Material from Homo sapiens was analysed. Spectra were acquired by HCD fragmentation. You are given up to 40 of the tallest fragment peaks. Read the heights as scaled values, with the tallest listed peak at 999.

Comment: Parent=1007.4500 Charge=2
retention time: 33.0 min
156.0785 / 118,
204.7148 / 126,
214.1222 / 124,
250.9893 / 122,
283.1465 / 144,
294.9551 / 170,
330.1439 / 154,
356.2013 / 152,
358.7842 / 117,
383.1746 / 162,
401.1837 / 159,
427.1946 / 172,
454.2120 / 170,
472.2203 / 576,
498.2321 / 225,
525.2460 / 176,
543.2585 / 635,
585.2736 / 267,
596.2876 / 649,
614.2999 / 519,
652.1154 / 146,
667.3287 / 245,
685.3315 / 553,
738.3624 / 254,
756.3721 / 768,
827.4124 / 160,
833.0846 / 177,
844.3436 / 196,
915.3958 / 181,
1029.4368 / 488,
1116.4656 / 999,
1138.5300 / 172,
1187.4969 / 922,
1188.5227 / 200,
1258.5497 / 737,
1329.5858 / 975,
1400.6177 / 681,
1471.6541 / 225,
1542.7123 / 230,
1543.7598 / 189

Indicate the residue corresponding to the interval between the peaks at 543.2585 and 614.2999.
Difference 71.0414, in line with alanine (A) (residue mass 71.0371).

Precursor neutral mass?
With 1.00728 as the proton mass, (m/z − 1.00728) × 2 = 2012.885 Da.

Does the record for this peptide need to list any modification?
No, none.

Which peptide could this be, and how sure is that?
GGGSAAAAAAAAASGGAGSDNSVEH, firm, 99%

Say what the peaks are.
y(1)	156.0785
int(AAA)	214.1222
b(5)	330.1439
b(6)-H2O	383.1746
b(6)	401.1837
b(7)-H2O	454.2120
b(7)	472.2203
b(8)-H2O	525.2460
b(8)	543.2585
y(5)	585.2736
b(9)-H2O	596.2876
b(9)	614.2999
b(10)-H2O	667.3287
b(10)	685.3315
b(11)-H2O	738.3624
b(11)	756.3721
b(12)	827.4124
y(8)	844.3436
y(9)	915.3958
y(11)	1029.4368
y(12)	1116.4656
y(13)	1187.4969
y(14)	1258.5497
y(15)	1329.5858
y(16)	1400.6177
y(17)	1471.6541
y(18)	1542.7123

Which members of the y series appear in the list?
y1, y5, y8, y9, y11, y12, y13, y14, y15, y16, y17 and y18.